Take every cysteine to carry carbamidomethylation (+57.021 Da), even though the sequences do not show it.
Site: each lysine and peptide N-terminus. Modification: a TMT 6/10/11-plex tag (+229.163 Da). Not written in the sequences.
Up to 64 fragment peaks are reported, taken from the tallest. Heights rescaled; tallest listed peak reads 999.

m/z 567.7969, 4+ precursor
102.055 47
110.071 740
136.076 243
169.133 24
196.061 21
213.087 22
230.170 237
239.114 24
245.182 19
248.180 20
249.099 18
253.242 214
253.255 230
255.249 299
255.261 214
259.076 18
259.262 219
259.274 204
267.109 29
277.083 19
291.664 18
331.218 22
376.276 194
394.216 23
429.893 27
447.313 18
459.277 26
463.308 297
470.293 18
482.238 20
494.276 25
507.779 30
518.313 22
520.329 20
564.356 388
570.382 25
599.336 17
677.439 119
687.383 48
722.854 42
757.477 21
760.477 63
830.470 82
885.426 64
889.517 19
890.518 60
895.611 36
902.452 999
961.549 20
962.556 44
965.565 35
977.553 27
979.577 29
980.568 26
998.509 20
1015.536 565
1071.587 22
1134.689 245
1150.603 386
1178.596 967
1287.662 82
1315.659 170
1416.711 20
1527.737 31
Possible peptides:
#1 TREGNDLYHEM(ox)ITSK	near certain, 99%
Modified residues: oxidation on M11
Theoretical neutral mass: 2267.1622 Da
Mass error: -1.6 ppm
Bond coverage: 11 of 14
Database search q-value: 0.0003
Taxon: Mytilus galloprovincialis
Residues the ladder does not order: R2-N5
Peaks accounted for: E immonium 102.055, H immonium 110.071, Y immonium 136.076, intact tag 230.170, internal-HE-CO 239.114, internal-HE-H2O 249.099, internal-EM(ox)-H2O 259.076, internal-HE 267.109, internal-EM(ox) 277.083, b1+ 331.218, y1+ 376.276, b5++ 394.216, y2+ 463.308, b2-NH3+ 470.293, b10+++ 482.238, y3+ 564.356, b3-NH3+ 599.336, y4+ 677.439, b10++ 722.854, y5-CH4SO+ 760.477, b6-NH3+ 885.426, y6-CH4SO+ 889.517, b6+ 902.452, b7-NH3+ 998.509, b7+ 1015.536, a8+ 1150.603, b8+ 1178.596, a9+ 1287.662, b9+ 1315.659, b11-CH4SO+ 1527.737

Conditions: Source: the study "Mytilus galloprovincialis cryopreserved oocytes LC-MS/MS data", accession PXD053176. Source species: Mytilus galloprovincialis. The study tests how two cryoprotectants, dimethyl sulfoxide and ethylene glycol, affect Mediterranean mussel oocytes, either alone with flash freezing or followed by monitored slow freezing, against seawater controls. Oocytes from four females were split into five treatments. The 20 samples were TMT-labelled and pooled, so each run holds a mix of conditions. Proteins were proteolysed with trypsin. Mass spectrometer: LTQ Orbitrap Elite.